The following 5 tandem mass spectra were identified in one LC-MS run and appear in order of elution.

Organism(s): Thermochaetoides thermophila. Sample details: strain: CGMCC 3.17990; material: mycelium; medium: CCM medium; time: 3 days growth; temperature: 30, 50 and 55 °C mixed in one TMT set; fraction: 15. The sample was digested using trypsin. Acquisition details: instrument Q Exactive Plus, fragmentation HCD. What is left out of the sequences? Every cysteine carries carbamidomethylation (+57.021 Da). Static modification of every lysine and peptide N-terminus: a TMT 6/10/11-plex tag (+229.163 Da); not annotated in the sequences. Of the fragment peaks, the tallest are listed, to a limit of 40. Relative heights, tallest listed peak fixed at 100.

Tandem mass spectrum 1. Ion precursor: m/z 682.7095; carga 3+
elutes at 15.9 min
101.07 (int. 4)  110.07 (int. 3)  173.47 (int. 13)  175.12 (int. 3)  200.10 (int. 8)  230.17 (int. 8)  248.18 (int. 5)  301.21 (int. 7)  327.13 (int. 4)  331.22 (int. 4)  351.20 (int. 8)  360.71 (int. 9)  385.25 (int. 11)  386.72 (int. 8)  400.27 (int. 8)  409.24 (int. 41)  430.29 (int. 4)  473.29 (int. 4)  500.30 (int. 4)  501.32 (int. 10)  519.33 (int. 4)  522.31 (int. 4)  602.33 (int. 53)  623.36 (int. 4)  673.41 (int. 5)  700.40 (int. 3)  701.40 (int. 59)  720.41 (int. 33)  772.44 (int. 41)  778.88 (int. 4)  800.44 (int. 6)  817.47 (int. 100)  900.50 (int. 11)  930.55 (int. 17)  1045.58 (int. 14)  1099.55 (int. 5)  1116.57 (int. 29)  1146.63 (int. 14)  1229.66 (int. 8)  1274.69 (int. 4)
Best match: AATEVAQTDLPPTHPIR
Estimated confidence: 0.99
Ions assigned: 175.12 y1; 385.25 y3; 522.31 y4; 623.36 y5; 720.41 y6; 360.71 y6²⁺; 817.47 y7; 409.24 y7²⁺; 930.55 y8; 1045.58 y9; 1146.63 y10; 1274.69 y11; 301.21 b1; 473.29 b3; 602.33 b4; 701.40 b5; 772.44 b6; 900.50 b7; 1116.57 b9; 1229.66 b10; 800.44 y7-NH3; 1099.55 b9-NH3; 673.41 a5; 200.10 AQ internal; 101.07 Imm-Q; 110.07 Imm-H; 230.17 cleaved tag

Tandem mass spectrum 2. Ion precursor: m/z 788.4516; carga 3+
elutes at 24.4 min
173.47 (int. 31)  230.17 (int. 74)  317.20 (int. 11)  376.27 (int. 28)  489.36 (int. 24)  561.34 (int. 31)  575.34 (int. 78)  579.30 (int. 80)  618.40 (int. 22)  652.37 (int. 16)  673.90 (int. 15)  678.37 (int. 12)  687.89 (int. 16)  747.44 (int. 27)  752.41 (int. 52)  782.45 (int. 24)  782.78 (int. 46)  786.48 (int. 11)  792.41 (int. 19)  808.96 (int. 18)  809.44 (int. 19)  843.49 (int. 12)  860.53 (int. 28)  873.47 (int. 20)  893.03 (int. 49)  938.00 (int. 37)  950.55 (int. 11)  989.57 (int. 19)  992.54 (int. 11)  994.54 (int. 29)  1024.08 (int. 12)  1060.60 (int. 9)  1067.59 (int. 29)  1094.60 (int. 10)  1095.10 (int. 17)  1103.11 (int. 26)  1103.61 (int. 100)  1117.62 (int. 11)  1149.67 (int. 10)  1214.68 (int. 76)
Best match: SFDVNKPGAEIEELK
Estimated confidence: 0.99
Ions assigned: 376.27 y1; 489.36 y2; 618.40 y3; 747.44 y4; 860.53 y5; 989.57 y6; 1060.60 y7; 1117.62 y8; 1214.68 y9; 786.48 y10²⁺; 843.49 y11²⁺; 893.03 y12²⁺; 950.55 y13²⁺; 1024.08 y14²⁺; 317.20 b1; 579.30 b3; 678.37 b4; 792.41 b5; 1149.67 b6; 575.34 b6²⁺; 652.37 b8²⁺; 687.89 b9²⁺; 752.41 b10²⁺; 808.96 b11²⁺; 873.47 b12²⁺; 938.00 b13²⁺; 994.54 b14²⁺; 782.45 precursor-H2O³⁺; 782.78 precursor-NH3³⁺; 230.17 cleaved tag

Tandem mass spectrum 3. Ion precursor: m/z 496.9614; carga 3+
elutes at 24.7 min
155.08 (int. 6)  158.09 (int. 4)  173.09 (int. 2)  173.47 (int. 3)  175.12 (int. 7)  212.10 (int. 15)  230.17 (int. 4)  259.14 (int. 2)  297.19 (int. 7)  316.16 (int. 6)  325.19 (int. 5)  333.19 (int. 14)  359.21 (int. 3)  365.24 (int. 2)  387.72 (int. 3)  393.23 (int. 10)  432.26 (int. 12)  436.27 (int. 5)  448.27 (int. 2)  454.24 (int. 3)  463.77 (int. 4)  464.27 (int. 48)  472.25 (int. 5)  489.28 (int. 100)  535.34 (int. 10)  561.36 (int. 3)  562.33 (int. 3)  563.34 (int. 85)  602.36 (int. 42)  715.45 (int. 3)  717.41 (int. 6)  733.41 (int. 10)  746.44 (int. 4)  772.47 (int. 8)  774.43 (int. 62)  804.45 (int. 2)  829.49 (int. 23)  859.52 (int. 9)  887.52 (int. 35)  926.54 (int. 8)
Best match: YAVPGGLIGVGTR
Estimated confidence: 0.99
Ions assigned: 175.12 y1; 333.19 y3; 432.26 y4; 489.28 y5; 602.36 y6; 715.45 y7; 772.47 y8; 829.49 y9; 926.54 y10; 463.77 y10²⁺; 393.23 b1; 464.27 b2; 563.34 b3; 717.41 b5; 774.43 b6; 887.52 b7; 158.09 y1-NH3; 259.14 y2-NH3; 316.16 y3-NH3; 472.25 y5-NH3; 365.24 a1; 436.27 a2; 535.34 a3; 746.44 a6; 859.52 a7; 155.08 PG internal; 212.10 PGG internal; 325.19 AVPG internal; 230.17 cleaved tag

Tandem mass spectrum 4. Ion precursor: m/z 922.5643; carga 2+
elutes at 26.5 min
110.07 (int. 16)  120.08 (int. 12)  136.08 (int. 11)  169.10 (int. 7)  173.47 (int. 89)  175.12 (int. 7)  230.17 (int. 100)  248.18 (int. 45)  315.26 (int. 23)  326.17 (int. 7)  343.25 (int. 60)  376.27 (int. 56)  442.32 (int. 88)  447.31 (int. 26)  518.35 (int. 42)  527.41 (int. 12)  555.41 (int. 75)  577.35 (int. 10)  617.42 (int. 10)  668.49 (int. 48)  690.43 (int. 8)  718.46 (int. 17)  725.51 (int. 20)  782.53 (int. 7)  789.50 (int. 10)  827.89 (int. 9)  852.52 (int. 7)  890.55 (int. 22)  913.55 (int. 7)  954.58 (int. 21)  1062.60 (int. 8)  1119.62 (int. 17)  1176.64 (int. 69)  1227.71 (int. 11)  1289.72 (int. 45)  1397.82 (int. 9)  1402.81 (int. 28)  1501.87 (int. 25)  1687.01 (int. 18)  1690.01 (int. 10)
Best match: IVIIGGGDTATVAAK
Estimated confidence: 0.99
Ions assigned: 376.27 y1; 447.31 y2; 518.35 y3; 617.42 y4; 718.46 y5; 789.50 y6; 890.55 y7; 1062.60 y9; 1119.62 y10; 1176.64 y11; 1289.72 y12; 1402.81 y13; 1501.87 y14; 343.25 b1; 442.32 b2; 555.41 b3; 668.49 b4; 725.51 b5; 782.53 b6; 954.58 b8; 1227.71 b11; 1397.82 b13; 315.26 a1; 527.41 a3; 913.55 precursor-H2O²⁺; 230.17 cleaved tag

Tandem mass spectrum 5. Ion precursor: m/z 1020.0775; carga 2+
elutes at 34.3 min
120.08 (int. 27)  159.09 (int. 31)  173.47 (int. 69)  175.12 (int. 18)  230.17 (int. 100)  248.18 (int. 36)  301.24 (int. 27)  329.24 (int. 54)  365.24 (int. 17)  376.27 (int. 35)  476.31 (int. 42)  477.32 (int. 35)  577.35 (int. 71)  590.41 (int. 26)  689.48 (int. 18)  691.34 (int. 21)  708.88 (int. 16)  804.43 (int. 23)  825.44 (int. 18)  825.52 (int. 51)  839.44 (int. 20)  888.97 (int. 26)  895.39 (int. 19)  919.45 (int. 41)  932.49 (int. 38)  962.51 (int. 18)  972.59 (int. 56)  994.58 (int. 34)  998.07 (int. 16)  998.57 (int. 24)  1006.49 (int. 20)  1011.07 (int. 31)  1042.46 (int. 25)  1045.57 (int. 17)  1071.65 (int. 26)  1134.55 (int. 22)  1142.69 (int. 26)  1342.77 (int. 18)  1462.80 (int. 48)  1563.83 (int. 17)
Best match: VFTPEEISSMVLTK
Estimated confidence: 0.99
Ions assigned: 376.27 y1; 477.32 y2; 590.41 y3; 689.48 y4; 994.58 y7; 1462.80 y11; 1563.83 y12; 329.24 b1; 476.31 b2; 577.35 b3; 932.49 b6; 1045.57 b7; 301.24 a1; 1011.07 precursor-H2O²⁺; 120.08 Imm-F; 230.17 cleaved tag